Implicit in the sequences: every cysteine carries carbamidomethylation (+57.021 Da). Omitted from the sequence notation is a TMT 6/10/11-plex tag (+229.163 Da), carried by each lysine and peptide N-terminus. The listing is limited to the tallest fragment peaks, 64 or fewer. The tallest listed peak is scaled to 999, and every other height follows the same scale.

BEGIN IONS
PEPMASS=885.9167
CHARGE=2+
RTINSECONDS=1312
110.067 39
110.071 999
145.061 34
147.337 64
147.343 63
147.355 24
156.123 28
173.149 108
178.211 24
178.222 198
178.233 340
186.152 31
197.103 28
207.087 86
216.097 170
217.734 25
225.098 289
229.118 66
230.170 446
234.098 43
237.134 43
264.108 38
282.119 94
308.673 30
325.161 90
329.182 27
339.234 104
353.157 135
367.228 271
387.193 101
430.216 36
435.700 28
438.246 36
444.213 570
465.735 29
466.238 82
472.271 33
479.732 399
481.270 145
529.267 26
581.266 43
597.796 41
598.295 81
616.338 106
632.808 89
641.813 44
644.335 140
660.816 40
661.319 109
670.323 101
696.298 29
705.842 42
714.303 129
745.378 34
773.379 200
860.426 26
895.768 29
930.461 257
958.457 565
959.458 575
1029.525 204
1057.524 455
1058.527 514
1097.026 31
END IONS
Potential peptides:
* HGGYENAVHSGALDD: confident, 99%
PTMs: only the fixed ones
Molecular formula: C72[13C]4H112N21[15N]O27
Bonds covered: 7 of 14
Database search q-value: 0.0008
Protein match: T-complex protein 1 subunit alpha (Tcp1, P28480)
Residues: 542-556
Species: Rattus norvegicus
Residues the ladder does not order: N6-A7, S10-D15
What each peak is: 714.30 is y(7), 367.23 is b(1) +H, 481.27 is b(3) +GG, 644.34 is b(4) +Y, 773.38 is b(5) +E, 958.46 is b(7) +NA, 479.73 is b(7)²⁺, 1057.52 is b(8) +V, 529.27 is b(8)²⁺, 597.80 is b(9)²⁺ +H, 696.30 is y(7)-H2O, 660.82 is b(11)-H2O²⁺, 339.23 is a(1), 616.34 is a(4), 745.38 is a(5), 930.46 is a(7), 1029.53 is a(8), 145.06 is internal SG, 197.10 is internal HS-CO, 207.09 is internal HS-H2O, 216.10 is internal SGA, 225.10 is internal HS, 229.12 is internal LD, 237.13 is internal VH, 264.11 is internal HSG-H2O, 282.12 is internal HSG, 329.18 is internal SGAL, 353.16 is internal HSGA, 110.07 is H immonium, 230.17 is tag ion, 959.46 is b(7) isotope, 1058.53 is b(8) isotope

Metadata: Sample origin: Rattus norvegicus. Heated tissue or blood lysates processed with modified SP3, trypsin digestion, TMT10 labelling; shotgun LC-MS/MS on Q Exactive and Orbitrap Fusion Lumos. Digest: trypsin. How were the ions fragmented? By HCD.